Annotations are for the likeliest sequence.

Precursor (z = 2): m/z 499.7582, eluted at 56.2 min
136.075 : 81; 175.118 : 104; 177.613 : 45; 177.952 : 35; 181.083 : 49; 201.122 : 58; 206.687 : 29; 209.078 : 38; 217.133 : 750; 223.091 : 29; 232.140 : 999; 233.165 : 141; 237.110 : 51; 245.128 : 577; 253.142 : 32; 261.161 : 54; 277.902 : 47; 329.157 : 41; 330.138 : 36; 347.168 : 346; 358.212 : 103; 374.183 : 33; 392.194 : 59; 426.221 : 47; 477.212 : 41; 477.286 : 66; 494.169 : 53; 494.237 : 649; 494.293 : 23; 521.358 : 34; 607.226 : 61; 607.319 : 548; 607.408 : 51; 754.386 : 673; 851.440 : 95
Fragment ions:
175.118	y1 +R
232.140	y2 +G
347.168	y3 +N[Deamidated]
494.237	y4 +F
607.319	y5 +L
754.386	y6 +F
851.440	y7 +P
426.221	y7^2+
245.128	b2 +FP
392.194	b3 +F
329.157	y3-H2O
330.138	y3-NH3
477.212	y4-NH3
374.183	b3-H2O
217.133	a2
233.165	internal-FL-CO
261.161	internal-FL
358.212	internal-PFL
Top candidate: FPFLFN[Deamidated]GR
Posterior probability: 0.99
Modifications: deamidation on N6; Calculated mass: 997.5022 Da; Precursor mass error: -0.3 ppm; Explained intensity: 87%; Bond coverage: 7 of 7; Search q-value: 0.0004; Protein: 72 kDa type IV collagenase (Mmp2, P33434); Protein positions: 235-242; Species: Mus musculus; Neutral mass: 997.502 Da; Order not fixed by the main ion series: none

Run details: Organism(s): Mus musculus. Proteolytic enzyme: trypsin. Mass spectrometer: Q Exactive. Fragmentation method: HCD.